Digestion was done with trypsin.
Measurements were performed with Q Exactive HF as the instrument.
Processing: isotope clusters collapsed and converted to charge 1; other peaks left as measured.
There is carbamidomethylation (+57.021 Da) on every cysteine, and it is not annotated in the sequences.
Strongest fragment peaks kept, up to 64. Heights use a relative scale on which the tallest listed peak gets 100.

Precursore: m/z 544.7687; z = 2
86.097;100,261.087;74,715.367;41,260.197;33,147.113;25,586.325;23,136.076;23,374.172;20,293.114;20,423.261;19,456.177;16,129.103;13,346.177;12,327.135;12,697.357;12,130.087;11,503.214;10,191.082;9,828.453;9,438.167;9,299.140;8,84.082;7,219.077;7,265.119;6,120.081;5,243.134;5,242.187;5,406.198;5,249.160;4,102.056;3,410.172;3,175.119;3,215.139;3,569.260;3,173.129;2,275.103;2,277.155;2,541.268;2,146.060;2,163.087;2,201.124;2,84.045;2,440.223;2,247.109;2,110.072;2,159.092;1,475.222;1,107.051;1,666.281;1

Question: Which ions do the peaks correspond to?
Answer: 86.097 imm L/I, 261.087 b2, 715.367 y6, 260.197 y2, 147.113 y1, 586.325 y5, 374.172 b3, 456.177 internal EDPN, 129.103 y1-H2O, 346.177 a3, 697.357 y6-H2O, 130.087 y1-NH3, 503.214 b4, 828.453 y7, 84.082 imm K-NH3, 243.134 internal LE, 242.187 y2-H2O, 102.056 a1, 215.139 internal LE-CO, 84.045 imm E-H2O, 475.222 a4

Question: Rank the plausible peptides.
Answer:
* EMLEDPNLK, probability 0.99

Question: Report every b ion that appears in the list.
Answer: b2, b3 and b4.

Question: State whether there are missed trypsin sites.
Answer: There are none.